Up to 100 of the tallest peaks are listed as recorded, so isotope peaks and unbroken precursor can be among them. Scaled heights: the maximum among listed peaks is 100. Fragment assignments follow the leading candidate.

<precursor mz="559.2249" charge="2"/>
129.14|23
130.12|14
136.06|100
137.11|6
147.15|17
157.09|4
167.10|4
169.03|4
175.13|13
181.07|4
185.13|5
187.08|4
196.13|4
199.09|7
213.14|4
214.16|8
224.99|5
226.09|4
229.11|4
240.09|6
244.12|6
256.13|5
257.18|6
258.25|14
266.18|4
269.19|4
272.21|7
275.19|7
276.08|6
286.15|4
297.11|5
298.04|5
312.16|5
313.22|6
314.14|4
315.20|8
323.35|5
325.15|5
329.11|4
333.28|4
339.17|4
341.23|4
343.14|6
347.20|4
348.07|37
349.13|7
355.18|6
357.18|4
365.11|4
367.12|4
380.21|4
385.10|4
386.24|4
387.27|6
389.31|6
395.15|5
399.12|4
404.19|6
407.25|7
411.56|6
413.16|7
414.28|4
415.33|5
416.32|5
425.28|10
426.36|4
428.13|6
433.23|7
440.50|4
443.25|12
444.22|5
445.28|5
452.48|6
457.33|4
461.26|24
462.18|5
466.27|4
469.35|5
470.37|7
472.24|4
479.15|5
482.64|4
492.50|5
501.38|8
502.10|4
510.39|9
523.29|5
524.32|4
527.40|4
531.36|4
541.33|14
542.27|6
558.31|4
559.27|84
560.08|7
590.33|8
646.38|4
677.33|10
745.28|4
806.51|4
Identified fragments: none made
Candidate sequences: not identified
Neutral mass: 1116.435 Da

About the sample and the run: The sample derives from Mus musculus. These spectra were measured on Orbitrap Fusion Lumos. Fragment m/z values are accurate only to about 0.5.